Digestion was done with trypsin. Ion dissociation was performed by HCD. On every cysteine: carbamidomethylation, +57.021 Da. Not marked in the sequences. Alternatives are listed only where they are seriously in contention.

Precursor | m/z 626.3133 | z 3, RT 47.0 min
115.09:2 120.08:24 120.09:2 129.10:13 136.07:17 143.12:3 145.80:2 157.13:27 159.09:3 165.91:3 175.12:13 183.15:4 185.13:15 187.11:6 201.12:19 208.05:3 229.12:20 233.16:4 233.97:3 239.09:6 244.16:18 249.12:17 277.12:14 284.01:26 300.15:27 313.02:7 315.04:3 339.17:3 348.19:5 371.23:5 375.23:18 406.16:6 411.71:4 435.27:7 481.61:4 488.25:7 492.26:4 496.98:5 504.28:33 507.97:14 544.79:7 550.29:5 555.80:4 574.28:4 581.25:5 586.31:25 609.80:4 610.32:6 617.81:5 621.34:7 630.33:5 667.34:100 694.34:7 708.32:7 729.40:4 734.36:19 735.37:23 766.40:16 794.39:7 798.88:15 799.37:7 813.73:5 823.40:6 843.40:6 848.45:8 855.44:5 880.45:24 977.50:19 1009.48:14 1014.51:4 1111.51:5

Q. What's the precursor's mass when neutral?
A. 1875.918 Da, which is the difference m/z − 1.00728 multiplied by 3.

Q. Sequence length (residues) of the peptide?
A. 17 residues.

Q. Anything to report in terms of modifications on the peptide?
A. No reportable modification.

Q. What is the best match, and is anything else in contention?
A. {"ALDVDSGPLENVYESIR": "firm, 99%"}

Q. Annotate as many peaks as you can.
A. 136.07 immonium Y; 157.13 a2; 175.12 y1; 185.13 b2; 300.15 b3; 375.23 y3; 504.28 y4; 667.34 y5; 766.40 y6; 880.45 y7; 1111.51 b11

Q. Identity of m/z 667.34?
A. The m/z 667.34 peak is y5, meaning the last 5 residues (YESIR), charge 1+.

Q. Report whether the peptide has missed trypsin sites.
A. Count: 0.